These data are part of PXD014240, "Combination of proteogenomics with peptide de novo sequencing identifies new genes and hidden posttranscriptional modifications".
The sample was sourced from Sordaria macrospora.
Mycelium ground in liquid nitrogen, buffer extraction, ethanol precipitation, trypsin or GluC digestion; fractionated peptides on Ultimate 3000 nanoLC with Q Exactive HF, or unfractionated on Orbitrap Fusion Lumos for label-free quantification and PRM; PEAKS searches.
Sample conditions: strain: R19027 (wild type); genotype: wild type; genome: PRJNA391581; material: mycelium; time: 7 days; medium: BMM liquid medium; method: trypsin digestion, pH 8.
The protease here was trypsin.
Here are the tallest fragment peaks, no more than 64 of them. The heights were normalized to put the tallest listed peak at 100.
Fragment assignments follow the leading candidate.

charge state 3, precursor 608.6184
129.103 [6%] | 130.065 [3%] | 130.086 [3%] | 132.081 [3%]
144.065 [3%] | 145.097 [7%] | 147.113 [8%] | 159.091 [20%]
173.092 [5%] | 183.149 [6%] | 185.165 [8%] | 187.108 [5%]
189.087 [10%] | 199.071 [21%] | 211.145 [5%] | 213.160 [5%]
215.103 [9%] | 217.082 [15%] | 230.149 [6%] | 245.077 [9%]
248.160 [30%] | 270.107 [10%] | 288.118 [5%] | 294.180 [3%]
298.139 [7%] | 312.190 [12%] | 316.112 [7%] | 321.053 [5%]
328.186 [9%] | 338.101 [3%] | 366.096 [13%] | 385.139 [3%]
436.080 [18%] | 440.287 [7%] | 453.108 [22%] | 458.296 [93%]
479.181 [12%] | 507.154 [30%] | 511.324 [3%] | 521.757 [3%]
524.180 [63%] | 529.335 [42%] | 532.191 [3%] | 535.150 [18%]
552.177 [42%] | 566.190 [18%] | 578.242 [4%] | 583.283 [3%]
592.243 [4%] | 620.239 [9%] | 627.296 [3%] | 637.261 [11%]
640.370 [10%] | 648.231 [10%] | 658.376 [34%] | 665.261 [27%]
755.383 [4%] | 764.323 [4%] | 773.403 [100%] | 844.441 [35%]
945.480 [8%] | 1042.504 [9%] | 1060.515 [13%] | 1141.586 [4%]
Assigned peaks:
- 147.113: y_1
- 248.160: y_2
- 458.296: y_4
- 529.335: y_5
- 658.376: y_6
- 773.403: y_7
- 844.441: y_8
- 945.480: y_9
- 1060.515: y_10
- 453.108: b_3
- 552.177: b_4
- 665.261: b_5
- 764.323: b_6
- 129.103: y_1-H2O
- 130.086: y_1-NH3
- 230.149: y_2-H2O
- 440.287: y_4-H2O
- 511.324: y_5-H2O
- 640.370: y_6-H2O
- 1042.504: y_10-H2O
- 521.757: y_10-H2O^2+
- 524.180: a_4
- 637.261: a_5
- 145.097: internal-TA-CO
- 173.092: internal-TA
- 183.149: internal-PL-CO
- 185.165: internal-VL-CO
- 187.108: internal-DV-CO
- 189.087: internal-DT-CO
- 199.071: internal-DT-H2O
- 211.145: internal-PL
- 213.160: internal-VL
- 215.103: internal-DV
- 217.082: internal-DT
- 245.077: internal-DE
- 270.107: internal-DTA-H2O
- 288.118: internal-DTA
- 294.180: internal-PLT-H2O
- 298.139: internal-EAP
- 312.190: internal-PLT
- 316.112: internal-ADE
- 328.186: internal-DVL
- 366.096: internal-C[Trioxidation]DV
- 479.181: internal-C[Trioxidation]DVL
- 159.091: imm(W)
First choice: WC[Trioxidation]DVLVDTADEAPLTK
Confidence: fairly confident
Chemical formula: C78H122N18O30S
Theoretical neutral mass: 1822.8295 Da
Precursor error: +2.1 ppm
Cleavages seen: 12 of 15
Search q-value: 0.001
Protein: Fruit body lectin homologue (tap1, Q50IV4)
Position in protein: 76-91
Species: Sordaria macrospora
Observed mass: 1822.833 Da
Stretches of unproven order: W1-D3, P13-L14